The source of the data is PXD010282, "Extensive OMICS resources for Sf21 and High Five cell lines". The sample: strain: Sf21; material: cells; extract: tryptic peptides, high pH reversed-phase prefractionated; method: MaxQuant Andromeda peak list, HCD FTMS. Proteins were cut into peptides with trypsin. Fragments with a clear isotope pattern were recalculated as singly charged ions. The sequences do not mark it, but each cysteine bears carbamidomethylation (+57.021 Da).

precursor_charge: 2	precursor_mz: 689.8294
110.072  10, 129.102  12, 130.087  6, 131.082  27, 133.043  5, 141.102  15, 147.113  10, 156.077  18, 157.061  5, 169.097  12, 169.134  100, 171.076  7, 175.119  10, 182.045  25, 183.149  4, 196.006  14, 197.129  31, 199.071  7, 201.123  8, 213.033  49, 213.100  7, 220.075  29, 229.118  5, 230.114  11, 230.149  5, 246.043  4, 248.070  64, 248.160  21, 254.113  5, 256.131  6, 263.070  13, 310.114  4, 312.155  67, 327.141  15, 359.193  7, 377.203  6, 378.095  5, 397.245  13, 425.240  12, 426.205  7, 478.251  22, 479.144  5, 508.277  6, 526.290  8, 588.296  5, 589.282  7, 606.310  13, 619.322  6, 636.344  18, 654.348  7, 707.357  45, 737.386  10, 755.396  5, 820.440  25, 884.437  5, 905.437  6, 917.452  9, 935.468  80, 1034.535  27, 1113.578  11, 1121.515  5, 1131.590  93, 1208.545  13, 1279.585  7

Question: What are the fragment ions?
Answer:
y1 +K	147.11
y2 +T	248.16
y3 +E	377.20
y4 +T	478.25
y5 +Q	606.31
y6 +T	707.36
y7 +I	820.44
y8 +D	935.47
y9 +V	1034.54
y10 +P	1131.59
b2 +SC	248.07
y1-18	129.10
y1-17	130.09
y2-18	230.15
y3-18	359.19
y5-18	588.30
y5-17	589.28
y8-18	917.45
y10-18	1113.58
a2	220.08
int PV-28	169.13
int PV	197.13
int DI-28	201.12
int DI	229.12
int TQ	230.11
int PVD	312.16
int PVDI	425.24
int PVDIT	526.29
int PVDITQ	654.35
Imm-C(cam)	133.04

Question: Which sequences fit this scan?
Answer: SCPVDITQTETK (almost certain)

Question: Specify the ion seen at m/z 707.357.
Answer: The ion at m/z 707.357 is y6, corresponding to the last 6 residues (TQTETK), charge 1+.

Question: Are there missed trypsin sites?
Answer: The peptide contains none.

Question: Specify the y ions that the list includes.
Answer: y1, y2, y3, y4, y5, y6, y7, y8, y9 and y10.